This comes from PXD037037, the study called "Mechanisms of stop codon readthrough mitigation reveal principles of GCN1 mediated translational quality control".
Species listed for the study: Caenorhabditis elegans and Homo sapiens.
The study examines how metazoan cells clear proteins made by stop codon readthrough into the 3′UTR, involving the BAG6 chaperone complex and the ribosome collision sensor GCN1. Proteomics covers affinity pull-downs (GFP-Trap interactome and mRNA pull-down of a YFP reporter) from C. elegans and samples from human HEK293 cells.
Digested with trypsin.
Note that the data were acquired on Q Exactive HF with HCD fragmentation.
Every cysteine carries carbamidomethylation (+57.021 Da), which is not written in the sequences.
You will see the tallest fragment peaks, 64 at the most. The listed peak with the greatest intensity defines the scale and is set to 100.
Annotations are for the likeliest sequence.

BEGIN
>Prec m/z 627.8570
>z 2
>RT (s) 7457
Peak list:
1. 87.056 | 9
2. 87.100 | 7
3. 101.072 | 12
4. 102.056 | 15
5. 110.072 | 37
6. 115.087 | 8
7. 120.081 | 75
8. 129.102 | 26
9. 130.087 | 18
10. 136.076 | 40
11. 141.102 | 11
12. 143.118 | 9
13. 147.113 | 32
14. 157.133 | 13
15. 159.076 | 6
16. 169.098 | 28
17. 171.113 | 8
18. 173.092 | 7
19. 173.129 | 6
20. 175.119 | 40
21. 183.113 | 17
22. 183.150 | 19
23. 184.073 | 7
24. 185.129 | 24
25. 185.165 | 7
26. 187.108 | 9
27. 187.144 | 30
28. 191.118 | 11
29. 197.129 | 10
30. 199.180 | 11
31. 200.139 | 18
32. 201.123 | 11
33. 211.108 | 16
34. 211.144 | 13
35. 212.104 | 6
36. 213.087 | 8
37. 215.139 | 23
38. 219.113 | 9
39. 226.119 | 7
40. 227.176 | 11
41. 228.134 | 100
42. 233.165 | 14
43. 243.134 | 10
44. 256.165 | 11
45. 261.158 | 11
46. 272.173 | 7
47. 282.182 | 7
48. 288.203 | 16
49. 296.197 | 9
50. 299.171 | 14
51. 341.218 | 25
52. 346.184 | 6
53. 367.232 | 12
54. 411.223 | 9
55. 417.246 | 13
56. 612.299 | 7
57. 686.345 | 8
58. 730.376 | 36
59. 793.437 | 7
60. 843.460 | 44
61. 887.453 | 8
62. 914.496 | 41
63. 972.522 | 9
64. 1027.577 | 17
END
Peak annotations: 175.119 -> y1+ | 288.203 -> y2+ | 417.246 -> y3+ | 730.376 -> y6+ | 843.460 -> y7+ | 914.496 -> y8+ | 1027.577 -> y9+ | 228.134 -> b2+ | 341.218 -> b3+ | 612.299 -> y5-NH3+ | 211.108 -> b2-NH3+ | 200.139 -> a2+ | 299.171 -> int NLA | 87.056 -> Imm-N | 102.056 -> Imm-E
Ranking:
* LNLALTPDELR (high)
Modifications: none
Monoisotopic mass: 1253.6980 Da
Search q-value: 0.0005
Species: Caenorhabditis elegans
Precursor neutral mass: 1253.699 Da